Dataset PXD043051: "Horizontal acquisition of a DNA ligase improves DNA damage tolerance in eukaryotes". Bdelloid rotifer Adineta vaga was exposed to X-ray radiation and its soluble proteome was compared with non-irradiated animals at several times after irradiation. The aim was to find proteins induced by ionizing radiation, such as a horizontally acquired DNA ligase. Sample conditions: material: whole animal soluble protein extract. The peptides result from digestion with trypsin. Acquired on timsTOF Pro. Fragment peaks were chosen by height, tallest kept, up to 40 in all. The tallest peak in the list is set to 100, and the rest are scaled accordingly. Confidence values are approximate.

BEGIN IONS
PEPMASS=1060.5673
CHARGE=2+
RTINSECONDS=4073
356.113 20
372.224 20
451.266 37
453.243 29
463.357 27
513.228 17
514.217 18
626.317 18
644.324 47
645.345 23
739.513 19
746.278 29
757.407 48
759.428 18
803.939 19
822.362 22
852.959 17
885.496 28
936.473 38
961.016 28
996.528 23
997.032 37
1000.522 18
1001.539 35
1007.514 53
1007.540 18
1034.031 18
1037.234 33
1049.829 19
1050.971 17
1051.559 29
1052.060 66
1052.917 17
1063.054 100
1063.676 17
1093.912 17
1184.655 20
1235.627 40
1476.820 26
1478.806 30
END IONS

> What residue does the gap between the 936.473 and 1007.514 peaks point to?
The difference is 71.041, which corresponds to alanine (A), residue mass 71.037.

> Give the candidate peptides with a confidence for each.
KASEDILKDIALNEELYR
Conf.: 0.99
Alternatives: none close

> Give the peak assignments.
451.266  y3
936.473  y7
1007.514  y8
1235.627  y10
1476.820  y12
852.959  y14^2
961.016  y16^2
996.528  y17^2
644.324  b6
757.407  b7
885.496  b8
1000.522  b9
1184.655  b11
513.228  b5-18
514.217  b5-17
626.317  b6-18
1051.559  precursor-18^2
1052.060  precursor-17^2
997.032  y17^2 M+1

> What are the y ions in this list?
y3, y7, y8, y10, y12, y14, y16 and y17.

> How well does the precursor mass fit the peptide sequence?
The calculated m/z is 1060.5653, so the error is +1.9 ppm.